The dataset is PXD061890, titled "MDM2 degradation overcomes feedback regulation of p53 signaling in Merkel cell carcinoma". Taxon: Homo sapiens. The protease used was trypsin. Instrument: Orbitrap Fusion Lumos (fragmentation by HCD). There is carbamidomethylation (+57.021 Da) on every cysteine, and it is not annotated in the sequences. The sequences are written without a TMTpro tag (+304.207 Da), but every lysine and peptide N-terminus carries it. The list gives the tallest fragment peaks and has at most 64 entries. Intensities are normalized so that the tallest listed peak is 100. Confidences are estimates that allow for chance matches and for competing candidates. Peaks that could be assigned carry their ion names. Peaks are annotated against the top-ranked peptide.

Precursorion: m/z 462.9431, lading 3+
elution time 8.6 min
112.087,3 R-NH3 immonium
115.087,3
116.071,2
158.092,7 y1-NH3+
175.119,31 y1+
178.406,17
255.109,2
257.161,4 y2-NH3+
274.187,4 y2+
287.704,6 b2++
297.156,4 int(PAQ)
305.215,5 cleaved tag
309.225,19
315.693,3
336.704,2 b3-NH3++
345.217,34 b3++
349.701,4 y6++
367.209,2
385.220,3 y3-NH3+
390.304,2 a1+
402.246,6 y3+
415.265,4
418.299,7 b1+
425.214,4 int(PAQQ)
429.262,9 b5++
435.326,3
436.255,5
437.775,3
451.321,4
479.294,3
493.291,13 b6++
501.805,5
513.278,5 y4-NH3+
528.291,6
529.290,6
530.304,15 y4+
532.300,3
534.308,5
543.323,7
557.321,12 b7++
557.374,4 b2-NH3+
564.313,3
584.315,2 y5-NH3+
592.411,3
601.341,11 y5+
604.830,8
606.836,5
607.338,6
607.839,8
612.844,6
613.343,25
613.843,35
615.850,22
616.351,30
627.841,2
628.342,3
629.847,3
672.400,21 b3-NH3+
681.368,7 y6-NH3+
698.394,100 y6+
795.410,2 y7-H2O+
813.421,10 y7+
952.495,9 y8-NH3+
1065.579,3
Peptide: LRDPAQQVR
Probability: 0.99
Modified residues: only the fixed ones
Elemental formula: C53[13C]7H104N18[15N]2O17
Monoisotopic mass: 1385.8064 Da
Explained intensity: 57%
Species: Homo sapiens
Stretches of unproven order: none